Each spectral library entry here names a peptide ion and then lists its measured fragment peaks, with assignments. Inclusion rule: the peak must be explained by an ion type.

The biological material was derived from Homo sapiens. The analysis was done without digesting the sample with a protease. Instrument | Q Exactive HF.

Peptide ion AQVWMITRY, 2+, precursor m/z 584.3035
86.097 10 imm. L/I
101.071 1 imm. Q
136.076 5 imm. Y
159.092 4 imm. W
172.108 1 a2
183.077 23 b2-17
200.103 83 b2
258.160 5 internal VW-28
286.155 6 internal VW
299.172 15 b3
318.128 1 internal WM
422.203 1 y3-17
439.232 7 y3
485.252 1 b4
552.315 20 y4
683.356 48 y5
869.435 100 y6
968.504 78 y7
1079.533 2 y8-17
Reliability: 99%

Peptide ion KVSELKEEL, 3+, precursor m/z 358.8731
84.081 57 imm. K-17
86.097 100 imm. L/I
102.055 16 imm. E
132.102 17 y1
228.171 5 b2
243.134 2 y2-18
315.203 5 b3
387.186 3 internal KEE
426.234 5 b4-18
444.245 9 b4
458.259 2 internal SELK
500.273 3 y4-18
518.283 6 y4
529.335 6 a5
557.329 9 b5
796.458 5 b7-18
Reliability: 99%

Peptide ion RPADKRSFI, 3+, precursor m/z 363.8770
84.082 15 imm. K-17
86.097 83 imm. L/I
112.087 4 imm. R-17
120.081 47 imm. F
132.102 20 y1
254.161 4 b2
325.199 4 b3
397.226 9 b7-18(2+)
423.199 4 b4-17
440.226 37 b4
519.305 4 internal KRSF
522.307 6 y4
633.369 5 y5-17
650.399 17 y5
724.422 6 b6
783.458 4 a7
811.452 7 b7
930.526 100 a8
940.513 5 b8-18
958.523 24 b8
1089.614 26 prec
Reliability: 99%

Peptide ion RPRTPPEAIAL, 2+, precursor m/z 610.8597
86.097 2 imm. L/I
203.140 1 y2
710.409 1 y7
834.458 3 b7
888.470 3 b8-17
905.495 3 b8
990.590 3 a9
1018.581 5 b9
1061.624 2 a10
1064.608 1 y10
1089.618 6 b10
1220.714 100 prec
Reliability: 99%

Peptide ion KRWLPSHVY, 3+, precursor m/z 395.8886
84.082 48 imm. K-17
86.097 81 imm. L/I
110.072 76 imm. H
136.076 100 imm. Y
159.092 30 imm. W
182.082 43 y1
268.177 29 b2-17
304.140 5 internal PSH-18
322.151 16 internal PSH
324.167 4 internal SHV
454.259 9 b3-17
471.285 13 b3
556.372 62 a4
584.366 4 b4
602.294 32 y5
751.431 6 b6-17
877.515 63 a7
905.509 45 b7
Reliability: 99%